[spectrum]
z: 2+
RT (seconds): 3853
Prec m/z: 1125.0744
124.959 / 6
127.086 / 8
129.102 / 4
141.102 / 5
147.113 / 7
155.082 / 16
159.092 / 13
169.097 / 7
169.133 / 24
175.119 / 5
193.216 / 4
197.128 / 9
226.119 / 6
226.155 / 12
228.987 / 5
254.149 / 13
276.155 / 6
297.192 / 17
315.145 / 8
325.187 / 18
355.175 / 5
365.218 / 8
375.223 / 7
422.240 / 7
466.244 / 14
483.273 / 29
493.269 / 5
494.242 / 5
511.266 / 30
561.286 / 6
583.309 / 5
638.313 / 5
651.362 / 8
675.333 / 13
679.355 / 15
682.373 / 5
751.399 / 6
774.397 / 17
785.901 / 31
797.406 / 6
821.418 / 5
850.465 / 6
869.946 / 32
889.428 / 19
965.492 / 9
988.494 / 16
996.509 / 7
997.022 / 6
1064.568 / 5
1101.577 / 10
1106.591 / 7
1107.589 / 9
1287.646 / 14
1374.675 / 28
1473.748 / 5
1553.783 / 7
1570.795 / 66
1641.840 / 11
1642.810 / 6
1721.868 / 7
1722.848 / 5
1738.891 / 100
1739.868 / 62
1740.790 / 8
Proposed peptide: WAGPVPAPVSGEIVDVNGEVEK
ID confidence: very high
Calculated mass: 2248.1376 Da
Mass error: -1.5 ppm
Intensity explained: 74%
Precursor neutral mass: 2248.134 Da
Order not shown by the fragments: W1-A2, P4-V5, G11-E12, G18-E19
Fragment matches:
127.086 → int GP-CO
129.102 → y1-H2O
141.102 → int PA-CO
147.113 → y1
155.082 → int GP
159.092 → W immonium
169.097 → int PA
169.133 → int PV-CO
197.128 → int PV
226.119 → int AGP
254.149 → int GPV
276.155 → y2
315.145 → b3
325.187 → int AGPV
365.218 → int PVPA
375.223 → y3
483.273 → a5
511.266 → b5
561.286 → y5
583.309 → int PVSGEI
651.362 → a7
675.333 → y6
679.355 → b7
774.397 → y7
785.901 → y15^2+
821.418 → y16^2+
869.946 → y17^2+
889.428 → y8
988.494 → y9
996.509 → y20^2+
1101.577 → y10
1287.646 → y12
1374.675 → y13
1473.748 → y14
1553.783 → y15-NH3
1570.795 → y15
1641.840 → y16
1721.868 → y17-NH3
1738.891 → y17

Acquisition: Sample conditions: organism: Metallosphaera javensis; material: whole cells; treatment: none (host monoculture). Proteins were cut into peptides with trypsin. The mass spectrometer used was Orbitrap Exploris 480, with HCD as the fragmentation method.